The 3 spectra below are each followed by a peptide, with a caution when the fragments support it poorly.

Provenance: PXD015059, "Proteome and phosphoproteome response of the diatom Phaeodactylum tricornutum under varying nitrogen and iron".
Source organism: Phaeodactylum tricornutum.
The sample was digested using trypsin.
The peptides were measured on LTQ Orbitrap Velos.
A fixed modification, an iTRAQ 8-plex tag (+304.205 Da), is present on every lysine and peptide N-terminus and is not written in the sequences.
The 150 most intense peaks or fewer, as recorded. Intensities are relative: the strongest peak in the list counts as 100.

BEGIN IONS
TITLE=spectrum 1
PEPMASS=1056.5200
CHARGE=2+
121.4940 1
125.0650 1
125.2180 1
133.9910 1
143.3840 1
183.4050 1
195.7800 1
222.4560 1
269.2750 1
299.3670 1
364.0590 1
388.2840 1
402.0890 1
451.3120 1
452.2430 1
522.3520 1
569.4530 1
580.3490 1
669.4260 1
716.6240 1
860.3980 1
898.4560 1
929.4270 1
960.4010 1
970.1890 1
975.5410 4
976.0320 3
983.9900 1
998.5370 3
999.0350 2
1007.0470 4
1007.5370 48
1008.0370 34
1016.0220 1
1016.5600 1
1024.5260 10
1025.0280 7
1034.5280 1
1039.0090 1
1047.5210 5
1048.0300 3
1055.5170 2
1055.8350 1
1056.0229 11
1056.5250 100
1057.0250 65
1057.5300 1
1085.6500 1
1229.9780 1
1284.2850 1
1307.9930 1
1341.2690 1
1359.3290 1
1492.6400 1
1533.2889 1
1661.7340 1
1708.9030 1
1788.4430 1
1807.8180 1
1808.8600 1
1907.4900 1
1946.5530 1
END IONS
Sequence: M[Oxidation]SSAYS[Phospho]TTTLFAK - moderate; alternatively M[Oxidation]SS[Phospho]AYSTTTLFAK - very low; alternatively M[Oxidation]S[Phospho]SAYSTTTLFAK - very low
Organism: Phaeodactylum tricornutum
Annotation (top candidate):
y1	451.3120
b1	452.2430
y2	522.3520
y3	669.4260
b5	860.3980
b6-H3PO4	929.4270
parent-H3PO4²⁺	1007.5370
parent-H3PO4²⁺ isotope	1008.0370
parent-CH4SO²⁺	1024.5260
parent-CH4SO²⁺ isotope	1025.0280
parent-H2O²⁺	1047.5210
parent-H2O²⁺ isotope	1048.0300
parent²⁺	1056.5250
parent²⁺ isotope	1057.0250
parent²⁺ 2nd isotope	1057.5300
y7	1085.6500
b12	1661.7340

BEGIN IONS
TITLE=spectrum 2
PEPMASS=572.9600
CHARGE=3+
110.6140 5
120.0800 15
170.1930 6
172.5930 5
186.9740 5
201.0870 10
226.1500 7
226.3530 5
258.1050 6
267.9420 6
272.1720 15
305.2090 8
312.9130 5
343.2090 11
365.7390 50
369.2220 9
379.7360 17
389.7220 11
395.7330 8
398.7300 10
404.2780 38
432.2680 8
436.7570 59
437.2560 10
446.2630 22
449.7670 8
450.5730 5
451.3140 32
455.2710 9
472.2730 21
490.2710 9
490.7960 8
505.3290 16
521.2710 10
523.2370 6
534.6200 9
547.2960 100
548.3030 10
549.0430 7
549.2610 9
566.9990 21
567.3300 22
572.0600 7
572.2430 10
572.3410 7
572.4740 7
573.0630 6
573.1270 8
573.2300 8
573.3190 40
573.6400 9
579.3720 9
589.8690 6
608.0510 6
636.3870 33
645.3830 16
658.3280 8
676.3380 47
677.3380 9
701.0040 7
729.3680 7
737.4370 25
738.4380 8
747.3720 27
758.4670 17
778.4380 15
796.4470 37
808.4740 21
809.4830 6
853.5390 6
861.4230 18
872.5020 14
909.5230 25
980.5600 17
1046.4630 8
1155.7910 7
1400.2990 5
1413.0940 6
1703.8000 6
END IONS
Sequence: VTAS[Phospho]LNAEGFAPR - very high
Explained intensity: 32%; Organism: Phaeodactylum tricornutum
Annotation:
AEG internal	258.1050
y2	272.1720
tag ion	305.2090
y3	343.2090
b1	404.2780
y4	490.2710
b2	505.3290
y5	547.2960
y5 isotope	548.3030
b4-H3PO4	645.3830
y6-H2O	658.3280
y6	676.3380
y6 isotope	677.3380
y7-H2O	729.3680
y7	747.3720
b5-H3PO4	758.4670
y8	861.4230
b6-H3PO4	872.5020

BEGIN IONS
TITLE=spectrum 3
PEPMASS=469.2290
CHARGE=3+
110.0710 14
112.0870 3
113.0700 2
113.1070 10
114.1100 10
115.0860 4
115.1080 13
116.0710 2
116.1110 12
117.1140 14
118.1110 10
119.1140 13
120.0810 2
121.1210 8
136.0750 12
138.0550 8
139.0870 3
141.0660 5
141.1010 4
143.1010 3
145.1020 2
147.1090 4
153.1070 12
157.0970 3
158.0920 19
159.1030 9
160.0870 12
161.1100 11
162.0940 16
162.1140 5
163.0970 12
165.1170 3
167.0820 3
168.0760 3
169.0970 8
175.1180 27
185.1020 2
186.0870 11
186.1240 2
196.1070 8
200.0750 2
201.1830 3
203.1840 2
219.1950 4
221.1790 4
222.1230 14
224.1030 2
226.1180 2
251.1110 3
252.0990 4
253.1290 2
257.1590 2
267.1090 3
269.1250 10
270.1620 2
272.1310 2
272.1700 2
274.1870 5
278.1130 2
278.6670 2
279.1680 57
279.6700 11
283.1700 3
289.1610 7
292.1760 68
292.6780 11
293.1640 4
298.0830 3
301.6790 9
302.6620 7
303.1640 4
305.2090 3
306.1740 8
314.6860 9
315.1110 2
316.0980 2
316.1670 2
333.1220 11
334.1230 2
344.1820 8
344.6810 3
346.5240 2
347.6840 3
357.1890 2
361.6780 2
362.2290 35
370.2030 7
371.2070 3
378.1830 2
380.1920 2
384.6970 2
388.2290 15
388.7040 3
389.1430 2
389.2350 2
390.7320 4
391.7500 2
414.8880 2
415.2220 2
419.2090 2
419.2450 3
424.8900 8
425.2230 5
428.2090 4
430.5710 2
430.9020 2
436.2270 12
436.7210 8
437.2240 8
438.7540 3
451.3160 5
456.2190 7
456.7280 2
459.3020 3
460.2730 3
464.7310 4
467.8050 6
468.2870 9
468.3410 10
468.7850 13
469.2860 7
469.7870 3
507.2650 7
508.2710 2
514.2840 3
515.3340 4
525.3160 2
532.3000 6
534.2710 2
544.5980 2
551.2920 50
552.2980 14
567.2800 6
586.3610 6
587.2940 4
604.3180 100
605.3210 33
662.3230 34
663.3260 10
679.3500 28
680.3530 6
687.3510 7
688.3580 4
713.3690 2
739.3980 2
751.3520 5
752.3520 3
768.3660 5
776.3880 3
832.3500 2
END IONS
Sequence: GTS[Phospho]PQYNVR - moderate; alternatively GT[Phospho]SPQYNVR - very low
Organism: Phaeodactylum tricornutum
Annotation (top candidate):
imm(R-NH3)	112.0870
reporter ion	113.1070
reporter ion	114.1100
reporter ion	115.1080
reporter ion	116.1110
reporter ion	117.1140
reporter ion	118.1110
reporter ion	119.1140
reporter ion	121.1210
imm(Y)	136.0750
y1-NH3	158.0920
y1	175.1180
y2-NH3	257.1590
y2	274.1870
tag ion	305.2090
b1	362.2290
y6-NH3²⁺	380.1920
y3	388.2290
y6²⁺	388.7040
y3 isotope	389.2350
b3-H3PO4	532.3000
y4-NH3	534.2710
y4	551.2920
y4 isotope	552.2980
y5-NH3	662.3230
y5-NH3 isotope	663.3260
y5	679.3500
y5 isotope	680.3530